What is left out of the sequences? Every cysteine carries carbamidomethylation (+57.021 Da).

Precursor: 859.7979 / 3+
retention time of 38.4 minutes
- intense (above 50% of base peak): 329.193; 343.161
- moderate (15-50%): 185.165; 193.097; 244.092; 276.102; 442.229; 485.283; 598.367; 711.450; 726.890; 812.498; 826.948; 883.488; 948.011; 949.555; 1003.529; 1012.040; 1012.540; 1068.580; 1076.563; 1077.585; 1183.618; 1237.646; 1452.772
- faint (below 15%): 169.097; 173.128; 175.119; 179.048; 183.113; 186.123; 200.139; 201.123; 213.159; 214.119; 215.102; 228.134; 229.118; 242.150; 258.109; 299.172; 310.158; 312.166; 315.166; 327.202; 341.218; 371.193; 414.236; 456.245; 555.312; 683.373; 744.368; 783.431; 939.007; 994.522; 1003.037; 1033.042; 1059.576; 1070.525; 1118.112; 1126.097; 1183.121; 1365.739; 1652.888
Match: VDQVIQELSLSKCQHTIIGVPGR
Conf.: secure, 99%
Chemical formula: C111H189N33O35S | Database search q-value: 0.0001 | Neutral mass: 2576.372 Da
Matched peaks:
- int. LS-CO, 173.128
- y(1), 175.119
- int. LS-H2O, 183.113
- int. VI-CO, 185.165
- int. QV-CO, 200.139
- int. LS, 201.123
- int. VI, 213.159
- b(2), 215.102
- int. QV, 228.134
- int. IQ, 242.150
- int. DQ, 244.092
- int. QE, 258.109
- y(3)-NH3, 312.166
- a(3), 315.166
- y(3), 329.193
- int. QVI, 341.218
- b(3), 343.161
- int. IQE, 371.193
- a(4), 414.236
- b(4), 442.229
- int. DQVI, 456.245
- y(5), 485.283
- b(5), 555.312
- y(6), 598.367
- b(6), 683.373
- y(7), 711.450
- y(13)++, 726.890
- y(14)++, 783.431
- y(8), 812.498
- y(15)++, 826.948
- y(16)++, 883.488
- y(17)-H2O++, 939.007
- y(17)++, 948.011
- y(9), 949.555
- b(9)-H2O, 994.522
- y(18)-H2O++, 1003.037
- y(18)-NH3++, 1003.529
- y(18)++, 1012.040
- y(18)++ isotope, 1012.540
- y(19)-H2O++, 1059.576
- y(19)++, 1068.580
- y(20)++, 1118.112
- y(11), 1237.646
- y(12), 1365.739
- y(13), 1452.772
- y(15), 1652.888

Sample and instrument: Species: Drosophila melanogaster. Sample conditions: material: ovary; genotype: transgenic Zucchini-TurboID; treatment: bait: Zucchini-TurboID; extract: streptavidin-enriched biotinylated peptides. For digestion, trypsin was used. Run on Orbitrap Eclipse, fragmented with HCD.